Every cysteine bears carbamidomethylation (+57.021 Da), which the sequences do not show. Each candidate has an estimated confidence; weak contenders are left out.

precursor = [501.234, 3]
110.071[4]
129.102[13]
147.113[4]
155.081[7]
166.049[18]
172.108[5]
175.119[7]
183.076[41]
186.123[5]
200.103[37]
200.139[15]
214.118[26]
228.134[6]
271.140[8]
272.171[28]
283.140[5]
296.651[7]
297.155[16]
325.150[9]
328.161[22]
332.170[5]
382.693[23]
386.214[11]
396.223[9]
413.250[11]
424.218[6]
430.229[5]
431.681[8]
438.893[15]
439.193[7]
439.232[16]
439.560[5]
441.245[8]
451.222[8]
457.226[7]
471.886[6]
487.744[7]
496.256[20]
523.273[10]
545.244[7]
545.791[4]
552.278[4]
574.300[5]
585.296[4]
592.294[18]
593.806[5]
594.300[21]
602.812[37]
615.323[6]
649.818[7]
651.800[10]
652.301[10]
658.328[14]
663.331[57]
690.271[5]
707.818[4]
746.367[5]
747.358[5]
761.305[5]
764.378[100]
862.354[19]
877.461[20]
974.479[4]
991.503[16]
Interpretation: AQGGVNITAS(+79.97)HNPR
Match probability: 0.99
Modifications: phosphorylation on S10 | Chemical formula: C58H97N22O23P | Matched intensity: 72% | Bond coverage: 9 of 13 | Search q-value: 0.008 | Residues the ladder does not order: A1-Q2, G3-V5, N6-I7
Ion assignments: 175.119 -> y(1)+ +R; 272.171 -> y(2)+ +P; 386.214 -> y(3)+ +N; 523.273 -> y(4)+ +H; 690.271 -> y(5)+ +S(+79.97); 761.305 -> y(6)+ +A; 862.354 -> y(7)+ +T; 431.681 -> y(7)++; 545.244 -> y(9)++ +NI; 651.800 -> y(12)++ +GGV; 200.103 -> b(2)+ +AQ; 592.294 -> y(5)-H3PO4+; 296.651 -> y(5)-H3PO4++; 663.331 -> y(6)-H3PO4+; 332.170 -> y(6)-H3PO4++; 764.378 -> y(7)-H3PO4+; 382.693 -> y(7)-H3PO4++; 877.461 -> y(8)-H3PO4+; 439.232 -> y(8)-H3PO4++; 991.503 -> y(9)-H3PO4+; 496.256 -> y(9)-H3PO4++; 545.791 -> y(10)-H3PO4++; 574.300 -> y(11)-H3PO4++; 602.812 -> y(12)-H3PO4++; 183.076 -> b(2)-NH3+; 172.108 -> a(2)+; 186.123 -> int(VN-CO); 200.139 -> int(NI-CO); 214.118 -> int(VN); 228.134 -> int(NI); 271.140 -> int(GVN); 328.161 -> int(GGVN); 110.071 -> imm(H); 652.301 -> y(12)++ M+1

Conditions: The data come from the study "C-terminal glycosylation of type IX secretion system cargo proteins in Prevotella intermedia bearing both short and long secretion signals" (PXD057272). Taxon: Prevotella intermedia ATCC 25611 = DSM 20706. Sample details: strain: ATCC 25611; medium: brain-heart infusion and tryptic soy broth with hemin, vitamin K and cysteine; time: 24 h growth. The digest was prepared with trypsin. The spectra were recorded on Orbitrap Fusion Lumos.